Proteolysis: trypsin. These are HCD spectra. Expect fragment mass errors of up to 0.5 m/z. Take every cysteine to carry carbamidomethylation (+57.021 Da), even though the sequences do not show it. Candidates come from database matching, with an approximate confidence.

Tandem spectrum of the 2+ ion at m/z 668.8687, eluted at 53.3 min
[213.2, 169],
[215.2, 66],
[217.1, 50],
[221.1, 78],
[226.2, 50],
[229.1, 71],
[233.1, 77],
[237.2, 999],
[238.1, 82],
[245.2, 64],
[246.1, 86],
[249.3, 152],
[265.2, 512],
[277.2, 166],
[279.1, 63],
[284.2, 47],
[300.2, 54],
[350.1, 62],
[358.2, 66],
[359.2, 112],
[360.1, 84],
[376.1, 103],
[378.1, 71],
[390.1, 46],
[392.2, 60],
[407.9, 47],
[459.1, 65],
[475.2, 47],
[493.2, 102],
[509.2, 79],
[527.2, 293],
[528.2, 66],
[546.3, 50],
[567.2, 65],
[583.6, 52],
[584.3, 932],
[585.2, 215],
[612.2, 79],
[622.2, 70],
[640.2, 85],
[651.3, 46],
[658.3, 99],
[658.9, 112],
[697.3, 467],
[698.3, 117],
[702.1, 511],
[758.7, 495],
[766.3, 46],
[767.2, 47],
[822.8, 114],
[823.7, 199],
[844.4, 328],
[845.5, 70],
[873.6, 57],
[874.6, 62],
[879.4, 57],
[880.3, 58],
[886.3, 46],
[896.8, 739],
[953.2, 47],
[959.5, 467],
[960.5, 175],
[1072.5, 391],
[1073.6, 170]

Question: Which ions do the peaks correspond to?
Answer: 246.1 [y2+], 359.2 [y3+], 527.2 [y5+], 584.3 [y6+], 697.3 [y7+], 844.4 [y8+], 959.5 [y9+], 1072.5 [y10+], 265.2 [b2+], 378.1 [b3+], 493.2 [b4+], 640.2 [b5+], 229.1 [y2-NH3+], 509.2 [y5-H2O+], 567.2 [y6-NH3+], 475.2 [b4-H2O+], 622.2 [b5-H2O+], 237.2 [a2+], 350.1 [a3+], 612.2 [a5+], 879.4 [a8+], 528.2 [y5+ iso1], 585.2 [y6+ iso1], 698.3 [y7+ iso1], 845.5 [y8+ iso1], 960.5 [y9+ iso1], 1073.6 [y10+ iso1]

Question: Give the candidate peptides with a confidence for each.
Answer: TYLDFIGPALAR
Match probability: 99%

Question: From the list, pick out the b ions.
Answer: b2, b3, b4 and b5.

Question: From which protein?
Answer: ATP-dependent helicase/nuclease subunit A (addA, P23478), residues 915 to 926.